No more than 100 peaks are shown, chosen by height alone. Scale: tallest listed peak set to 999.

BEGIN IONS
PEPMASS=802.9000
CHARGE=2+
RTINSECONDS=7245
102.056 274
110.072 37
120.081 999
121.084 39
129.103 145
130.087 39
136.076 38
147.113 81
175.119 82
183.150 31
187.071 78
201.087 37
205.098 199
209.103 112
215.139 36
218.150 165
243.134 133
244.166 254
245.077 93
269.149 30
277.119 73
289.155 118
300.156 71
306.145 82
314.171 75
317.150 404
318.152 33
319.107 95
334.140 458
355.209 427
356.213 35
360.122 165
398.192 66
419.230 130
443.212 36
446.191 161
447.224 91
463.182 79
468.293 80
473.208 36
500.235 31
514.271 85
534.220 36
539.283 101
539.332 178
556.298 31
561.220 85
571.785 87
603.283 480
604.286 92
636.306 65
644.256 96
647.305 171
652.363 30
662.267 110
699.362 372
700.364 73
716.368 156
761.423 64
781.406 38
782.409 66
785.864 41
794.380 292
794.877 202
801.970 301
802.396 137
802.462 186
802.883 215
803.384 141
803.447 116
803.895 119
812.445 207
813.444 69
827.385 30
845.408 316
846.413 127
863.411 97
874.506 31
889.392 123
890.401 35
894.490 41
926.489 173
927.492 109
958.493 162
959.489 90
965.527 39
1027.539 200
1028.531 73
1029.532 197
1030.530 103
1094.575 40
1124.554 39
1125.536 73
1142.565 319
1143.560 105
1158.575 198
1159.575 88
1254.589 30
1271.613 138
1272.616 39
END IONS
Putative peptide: FGEIEAIELPM(ox)DPK
Match confidence: 0.99
Alternative assignments: none found
Modified residues: oxidation on M11
Chemical formula: C72H113N15O24S
Monoisotopic mass: 1603.7804 Da
Mass error: +3.2 ppm
Intensity explained: 47%
Protein: Heterogeneous nuclear ribonucleoprotein A/B (HNRNPAB, Q99729)
Position in protein: 177-190
Organism: Homo sapiens
Observed mass: 1603.785 Da
Marked peaks: 147.113 = y1, 244.166 = y2, 603.283 = y5, 716.368 = y6, 845.408 = y7, 958.493 = y8, 1029.532 = y9, 1158.575 = y10, 205.098 = b2, 334.140 = b3, 447.224 = b4, 647.305 = b6, 129.103 = y1-H2O, 130.087 = y1-NH3, 539.283 = y5-CH4SO, 781.406 = y7-CH4SO, 894.490 = y8-CH4SO, 965.527 = y9-CH4SO, 1094.575 = y10-CH4SO, 306.145 = a3, 419.230 = a4, 794.380 = p-NH3 2+, 300.156 = int. GEI, 314.171 = int. IEA, 360.122 = int. PM(ox)D, 443.212 = int. EIEA, 473.208 = int. LPM(ox)D, 102.056 = imm(E), 120.081 = imm(F), 121.084 = imm(F) 13C, 604.286 = y5 13C, 794.877 = p-NH3 2+ 13C, 846.413 = y7 13C, 959.489 = y8 13C, 1030.530 = y9 13C, 1159.575 = y10 13C

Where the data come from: Organism(s): Homo sapiens. Recorded for this sample: strain: K562; material: nuclear fraction; extract: total protein; method: nanoLC-MS/MS Q Exactive Plus, data-dependent. Precursors were fragmented using HCD.